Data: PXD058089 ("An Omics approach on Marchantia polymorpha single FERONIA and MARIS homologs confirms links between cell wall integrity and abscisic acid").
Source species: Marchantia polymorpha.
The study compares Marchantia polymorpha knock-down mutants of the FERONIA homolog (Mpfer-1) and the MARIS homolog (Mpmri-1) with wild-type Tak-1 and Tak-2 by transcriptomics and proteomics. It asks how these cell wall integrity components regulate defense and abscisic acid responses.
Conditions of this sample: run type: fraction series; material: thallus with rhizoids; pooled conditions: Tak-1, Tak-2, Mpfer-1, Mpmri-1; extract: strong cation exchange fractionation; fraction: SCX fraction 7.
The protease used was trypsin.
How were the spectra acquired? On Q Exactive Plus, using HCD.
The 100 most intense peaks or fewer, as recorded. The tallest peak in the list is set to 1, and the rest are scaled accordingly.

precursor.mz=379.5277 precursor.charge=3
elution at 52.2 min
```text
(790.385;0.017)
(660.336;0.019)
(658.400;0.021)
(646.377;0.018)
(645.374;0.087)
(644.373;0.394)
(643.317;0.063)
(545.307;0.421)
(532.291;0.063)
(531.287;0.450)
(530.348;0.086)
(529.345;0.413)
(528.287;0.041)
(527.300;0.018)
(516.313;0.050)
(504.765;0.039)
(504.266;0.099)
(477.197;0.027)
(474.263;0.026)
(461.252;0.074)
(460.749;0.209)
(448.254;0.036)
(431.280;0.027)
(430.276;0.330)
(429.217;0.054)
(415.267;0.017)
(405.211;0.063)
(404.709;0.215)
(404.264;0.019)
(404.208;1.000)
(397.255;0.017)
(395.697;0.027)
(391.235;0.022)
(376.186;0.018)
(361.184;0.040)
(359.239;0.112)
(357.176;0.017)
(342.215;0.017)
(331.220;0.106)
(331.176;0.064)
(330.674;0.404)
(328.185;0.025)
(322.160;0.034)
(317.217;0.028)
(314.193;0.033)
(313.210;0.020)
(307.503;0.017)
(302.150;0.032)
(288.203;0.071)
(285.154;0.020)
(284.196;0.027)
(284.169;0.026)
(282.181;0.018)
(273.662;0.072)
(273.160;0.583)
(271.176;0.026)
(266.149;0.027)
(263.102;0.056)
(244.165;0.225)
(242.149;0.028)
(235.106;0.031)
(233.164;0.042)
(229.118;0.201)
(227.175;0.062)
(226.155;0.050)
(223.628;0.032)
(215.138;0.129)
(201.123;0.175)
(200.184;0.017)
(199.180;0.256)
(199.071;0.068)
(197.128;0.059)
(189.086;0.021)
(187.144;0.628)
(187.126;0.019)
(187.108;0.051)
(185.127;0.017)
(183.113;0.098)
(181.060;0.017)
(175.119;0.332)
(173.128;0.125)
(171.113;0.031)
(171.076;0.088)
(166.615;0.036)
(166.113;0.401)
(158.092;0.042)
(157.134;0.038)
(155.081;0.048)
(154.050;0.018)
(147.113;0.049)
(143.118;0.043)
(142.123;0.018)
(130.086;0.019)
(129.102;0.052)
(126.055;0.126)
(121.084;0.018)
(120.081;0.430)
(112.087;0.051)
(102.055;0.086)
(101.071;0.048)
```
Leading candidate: ESLFDVDRR, 0.99
Modified residues: none; Intensity explained: 50%; Bonds covered: 8 of 8; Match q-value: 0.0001; Neutral mass: 1135.561 Da
Ion assignments: y6 2+ (404.208) | y4 2+ (273.160) | F immonium (120.081) | y5 2+ (330.674) | y2 2+ (166.113) | y1 (175.119) | y6 2+ iso1 (404.709) | y7 2+ (460.749) | internal SL (201.123) | internal SL-CO (173.128) | y2 (331.220) | y8 2+ (504.266) | internal SL-H2O (183.113) | a1 (102.055) | y7 2+ iso1 (461.252) | y4 2+ iso1 (273.662) | b2-H2O (199.071) | y5 2+ iso1 (331.176) | y5-NH3 (643.317) | y6 2+ iso2 (405.211) | internal FD (263.102) | y3-NH3 (429.217) | R-NH3 immonium (112.087) | y1-NH3 (158.092) | y4-NH3 (528.287) | y8 2+ iso1 (504.765) | y2 2+ iso1 (166.615) | y5-NH3 2+ (322.160) | y2-NH3 (314.193) | y3 2+ (223.628) | internal FD-CO (235.106) | y6-NH3 2+ (395.697) | internal FDVD (477.197) | a2 (189.086) | y2-H2O (313.210) | y5 (660.336) | internal LFD (376.186) | F immonium iso1 (121.084) | y4-H2O (527.300) | y6-NH3 (790.385) | y7 3+ (307.503)